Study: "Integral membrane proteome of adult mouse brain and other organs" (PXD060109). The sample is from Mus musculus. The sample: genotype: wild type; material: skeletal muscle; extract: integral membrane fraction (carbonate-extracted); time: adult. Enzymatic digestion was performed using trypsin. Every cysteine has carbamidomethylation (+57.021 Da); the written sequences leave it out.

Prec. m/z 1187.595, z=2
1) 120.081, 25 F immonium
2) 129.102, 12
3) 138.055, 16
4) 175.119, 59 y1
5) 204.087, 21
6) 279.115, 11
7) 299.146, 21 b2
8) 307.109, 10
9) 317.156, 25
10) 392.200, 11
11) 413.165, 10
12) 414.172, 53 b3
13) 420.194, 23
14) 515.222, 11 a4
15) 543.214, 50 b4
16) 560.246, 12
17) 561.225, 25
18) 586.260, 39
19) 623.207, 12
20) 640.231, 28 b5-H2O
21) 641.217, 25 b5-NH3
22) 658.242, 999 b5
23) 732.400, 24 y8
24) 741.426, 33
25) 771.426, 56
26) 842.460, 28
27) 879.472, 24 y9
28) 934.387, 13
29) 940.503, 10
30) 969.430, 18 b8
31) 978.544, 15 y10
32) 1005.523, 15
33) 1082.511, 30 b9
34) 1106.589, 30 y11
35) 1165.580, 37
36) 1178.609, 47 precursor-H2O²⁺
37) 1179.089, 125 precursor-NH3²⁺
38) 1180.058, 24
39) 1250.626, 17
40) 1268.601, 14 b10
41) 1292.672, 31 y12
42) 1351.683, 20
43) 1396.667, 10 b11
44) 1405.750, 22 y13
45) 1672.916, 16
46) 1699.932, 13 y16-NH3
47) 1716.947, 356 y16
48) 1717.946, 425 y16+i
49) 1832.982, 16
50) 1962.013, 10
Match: (+27.99)-NRDEDPTLLWQVFGSATGLAR
Confidence: 90%
Also possible: none found
Modified residues: formylation on the N-terminus | Elemental formula: C104H160N30O34 | Calculated mass: 2373.1713 Da | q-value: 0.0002 | Measured neutral mass: 2373.175 Da | Stretches of unproven order: N1-R2, P6-L8, G14-A20